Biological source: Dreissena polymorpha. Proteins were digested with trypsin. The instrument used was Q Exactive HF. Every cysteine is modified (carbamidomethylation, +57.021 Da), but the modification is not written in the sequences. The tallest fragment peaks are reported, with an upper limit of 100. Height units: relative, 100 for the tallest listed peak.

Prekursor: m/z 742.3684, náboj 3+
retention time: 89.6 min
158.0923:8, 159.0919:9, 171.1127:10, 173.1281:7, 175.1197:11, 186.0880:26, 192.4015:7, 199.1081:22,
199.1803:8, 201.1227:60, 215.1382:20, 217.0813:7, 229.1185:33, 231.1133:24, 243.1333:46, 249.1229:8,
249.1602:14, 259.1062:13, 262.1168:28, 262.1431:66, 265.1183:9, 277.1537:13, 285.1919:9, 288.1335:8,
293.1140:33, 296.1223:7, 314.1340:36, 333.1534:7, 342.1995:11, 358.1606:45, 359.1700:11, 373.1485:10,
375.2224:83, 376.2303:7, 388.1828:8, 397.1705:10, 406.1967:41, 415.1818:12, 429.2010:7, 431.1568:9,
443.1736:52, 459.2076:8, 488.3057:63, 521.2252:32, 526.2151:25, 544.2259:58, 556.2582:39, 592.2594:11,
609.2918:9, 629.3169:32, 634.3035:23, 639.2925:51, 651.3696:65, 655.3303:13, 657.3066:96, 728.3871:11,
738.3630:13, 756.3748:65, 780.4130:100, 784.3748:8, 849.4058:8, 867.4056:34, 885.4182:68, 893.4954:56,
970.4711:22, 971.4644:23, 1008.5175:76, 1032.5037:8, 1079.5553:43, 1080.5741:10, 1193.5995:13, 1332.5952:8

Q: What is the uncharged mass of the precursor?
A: Applying (m/z − 1.00728) × 3 yields 2224.083 Da.

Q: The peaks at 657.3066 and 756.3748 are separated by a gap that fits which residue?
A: Difference 99.0682, in line with valine (V) (residue mass 99.0684).

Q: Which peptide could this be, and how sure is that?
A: TPTDELVEFNADIEYILDK, 0.98

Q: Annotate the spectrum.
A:
y2 262.14
y3 375.22
y4 488.31
y5 651.37
y6 780.41
y7 893.50
y8 1008.52
y9 1079.56
y10 1193.60
b2 199.11
b4 415.18
b5 544.23
b6 657.31
b7 756.37
b8 885.42
b12 1332.60
b4-18 397.17
b5-18 526.22
b6-18 639.29
b7-18 738.36
b8-18 867.41
a2 171.11
a6 629.32
internal-NA-28 158.09
internal-NA 186.09
internal-VE-28 201.12
internal-EL-28 215.14
internal-TD 217.08
internal-VE 229.12
internal-EL 243.13
internal-YI-28 249.16
internal-FN 262.12
internal-EY-28 265.12
internal-YI 277.15
internal-EY 293.11
internal-PTD-18 296.12
internal-PTD 314.13
internal-FNA 333.15
internal-ELV 342.20
internal-DEL 358.16
internal-IEY-18 388.18
internal-IEY 406.20
internal-PTDE 443.17
internal-TDEL 459.21
internal-DIEY 521.23
internal-PTDEL 556.26
internal-PTDELV 655.33